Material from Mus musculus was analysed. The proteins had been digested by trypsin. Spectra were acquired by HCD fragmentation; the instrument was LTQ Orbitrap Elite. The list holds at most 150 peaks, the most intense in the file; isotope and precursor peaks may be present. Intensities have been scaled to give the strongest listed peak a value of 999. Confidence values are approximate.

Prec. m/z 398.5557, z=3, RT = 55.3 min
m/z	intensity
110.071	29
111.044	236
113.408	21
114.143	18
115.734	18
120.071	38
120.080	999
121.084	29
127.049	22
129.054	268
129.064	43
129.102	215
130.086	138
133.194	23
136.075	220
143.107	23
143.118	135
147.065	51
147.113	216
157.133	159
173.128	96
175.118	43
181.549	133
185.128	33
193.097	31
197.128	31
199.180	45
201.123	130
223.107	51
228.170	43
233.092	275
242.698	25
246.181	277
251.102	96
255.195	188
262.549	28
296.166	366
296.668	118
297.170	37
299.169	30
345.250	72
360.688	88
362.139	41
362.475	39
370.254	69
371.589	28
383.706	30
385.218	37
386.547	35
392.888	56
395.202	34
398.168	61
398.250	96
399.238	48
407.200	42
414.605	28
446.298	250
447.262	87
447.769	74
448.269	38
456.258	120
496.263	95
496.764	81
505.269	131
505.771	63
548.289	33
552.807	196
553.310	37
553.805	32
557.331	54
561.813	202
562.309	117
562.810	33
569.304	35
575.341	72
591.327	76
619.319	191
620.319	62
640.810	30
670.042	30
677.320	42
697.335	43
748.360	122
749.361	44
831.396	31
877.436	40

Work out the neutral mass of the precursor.
Multiplying (m/z − 1.00728) by 3 gives a neutral mass of 1192.645 Da.

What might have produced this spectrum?
ALRDYETVVK, secure

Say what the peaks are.
  129.102 y1-18
  130.086 y1-17
  136.075 Imm-Y
  147.113 y1
  157.133 a2
  173.128 y3^2
  185.128 b2
  228.170 y2-18
  246.181 y2
  345.250 y3
  385.218 int(LRD)
  446.298 y4
  456.258 b4
  496.263 y8-18^2
  496.764 y8-18^2+i
  505.269 y8^2
  505.771 y8^2+i
  552.807 y9-18^2
  553.310 y9-18^2+i
  557.331 y5-18
  561.813 y9^2
  562.309 y9^2+i
  562.810 y9^2+2i
  575.341 y5
  591.327 a5
  619.319 b5
  620.319 b5+i
  748.360 b6
  749.361 b6+i
  831.396 b7-18